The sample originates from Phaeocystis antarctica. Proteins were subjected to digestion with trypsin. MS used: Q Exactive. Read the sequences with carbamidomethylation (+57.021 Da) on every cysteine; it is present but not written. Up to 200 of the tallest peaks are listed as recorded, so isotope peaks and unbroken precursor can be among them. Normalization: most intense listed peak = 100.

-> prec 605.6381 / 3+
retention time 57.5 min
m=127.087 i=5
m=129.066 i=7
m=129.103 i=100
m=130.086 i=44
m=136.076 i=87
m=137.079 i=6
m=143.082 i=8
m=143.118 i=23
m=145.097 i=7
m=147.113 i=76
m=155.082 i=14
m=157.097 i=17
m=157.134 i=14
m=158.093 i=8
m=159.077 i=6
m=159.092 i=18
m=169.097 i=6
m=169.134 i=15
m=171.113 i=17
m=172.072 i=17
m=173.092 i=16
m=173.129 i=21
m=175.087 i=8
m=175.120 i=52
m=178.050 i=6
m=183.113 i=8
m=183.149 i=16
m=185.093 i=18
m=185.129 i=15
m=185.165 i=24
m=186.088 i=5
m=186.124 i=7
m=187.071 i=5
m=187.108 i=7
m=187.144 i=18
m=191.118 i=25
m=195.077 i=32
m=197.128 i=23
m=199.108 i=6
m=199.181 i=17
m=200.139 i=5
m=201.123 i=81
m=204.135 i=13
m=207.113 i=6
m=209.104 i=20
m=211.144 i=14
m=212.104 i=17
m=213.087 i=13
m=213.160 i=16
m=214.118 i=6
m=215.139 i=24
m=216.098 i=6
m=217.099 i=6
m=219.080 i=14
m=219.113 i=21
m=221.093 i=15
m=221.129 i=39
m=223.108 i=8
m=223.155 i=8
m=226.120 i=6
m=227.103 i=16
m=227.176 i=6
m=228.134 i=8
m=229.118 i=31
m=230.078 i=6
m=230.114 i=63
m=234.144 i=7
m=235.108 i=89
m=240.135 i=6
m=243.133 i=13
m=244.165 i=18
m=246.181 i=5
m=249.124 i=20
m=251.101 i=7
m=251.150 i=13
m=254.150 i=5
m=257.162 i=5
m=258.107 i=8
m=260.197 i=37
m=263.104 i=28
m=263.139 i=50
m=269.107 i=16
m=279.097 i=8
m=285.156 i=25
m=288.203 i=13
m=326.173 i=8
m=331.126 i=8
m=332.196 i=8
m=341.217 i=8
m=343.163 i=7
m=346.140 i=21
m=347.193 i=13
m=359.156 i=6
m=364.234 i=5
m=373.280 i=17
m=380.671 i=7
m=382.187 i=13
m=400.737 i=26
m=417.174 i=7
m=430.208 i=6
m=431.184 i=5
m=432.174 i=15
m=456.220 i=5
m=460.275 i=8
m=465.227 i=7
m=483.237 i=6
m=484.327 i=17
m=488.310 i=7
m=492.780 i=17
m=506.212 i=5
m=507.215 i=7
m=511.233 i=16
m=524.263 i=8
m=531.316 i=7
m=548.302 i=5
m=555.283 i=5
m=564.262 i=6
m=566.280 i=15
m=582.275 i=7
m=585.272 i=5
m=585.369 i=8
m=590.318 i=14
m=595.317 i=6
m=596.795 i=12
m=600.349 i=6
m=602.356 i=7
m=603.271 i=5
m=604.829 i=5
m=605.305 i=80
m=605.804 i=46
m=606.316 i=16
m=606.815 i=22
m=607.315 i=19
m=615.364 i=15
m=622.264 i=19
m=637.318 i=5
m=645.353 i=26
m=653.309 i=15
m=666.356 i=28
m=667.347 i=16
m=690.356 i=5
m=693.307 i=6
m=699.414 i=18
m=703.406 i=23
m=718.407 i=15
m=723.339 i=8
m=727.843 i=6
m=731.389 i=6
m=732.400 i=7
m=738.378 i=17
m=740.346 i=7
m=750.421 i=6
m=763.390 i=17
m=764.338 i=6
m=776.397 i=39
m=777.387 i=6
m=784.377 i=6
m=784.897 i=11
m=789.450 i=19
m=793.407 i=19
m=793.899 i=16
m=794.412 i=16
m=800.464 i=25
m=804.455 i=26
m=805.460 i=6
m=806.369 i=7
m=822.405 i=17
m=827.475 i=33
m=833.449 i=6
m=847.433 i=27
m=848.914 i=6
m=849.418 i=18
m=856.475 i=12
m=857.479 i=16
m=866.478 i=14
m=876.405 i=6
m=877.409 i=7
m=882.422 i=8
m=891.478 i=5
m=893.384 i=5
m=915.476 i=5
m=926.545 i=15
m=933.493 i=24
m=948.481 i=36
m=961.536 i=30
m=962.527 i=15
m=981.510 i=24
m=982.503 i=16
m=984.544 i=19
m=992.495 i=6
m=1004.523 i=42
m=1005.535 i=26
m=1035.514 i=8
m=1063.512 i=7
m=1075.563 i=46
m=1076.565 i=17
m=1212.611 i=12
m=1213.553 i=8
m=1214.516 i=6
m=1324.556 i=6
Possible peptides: {"TQELMHAAETTNDILK": 0.99}
Monoisotopic mass: 1813.8880 Da
Share of listed intensity explained: 23%
Precursor neutral mass: 1813.892 Da
Annotation: y1-18 at 129.103, y1 at 147.113, b2 at 230.114, y10 at 1075.563, y1-17 at 130.086, y9 at 1004.523, y2 at 260.197, y7 at 804.455, y9 isotope at 1005.535, y8 at 933.493, y6 at 703.406, y14^2+ at 793.407, y3^2+ at 187.144, b2-18 at 212.104, y10 isotope at 1076.565, y3 at 373.280, internal ELMH at 511.233, internal TTND at 432.174, b2-17 at 213.087, y11 at 1212.611, y14-17^2+ at 784.897, b11 at 1213.553, b8 at 882.422, internal TND at 331.126, y5 at 602.356, b6 at 740.346, internal NDI at 343.163, y4 at 488.310, y7 isotope at 805.460, b3 at 359.156, y15-17^2+ at 848.914, b5 at 603.271, y8-18 at 915.476, b5-18 at 585.272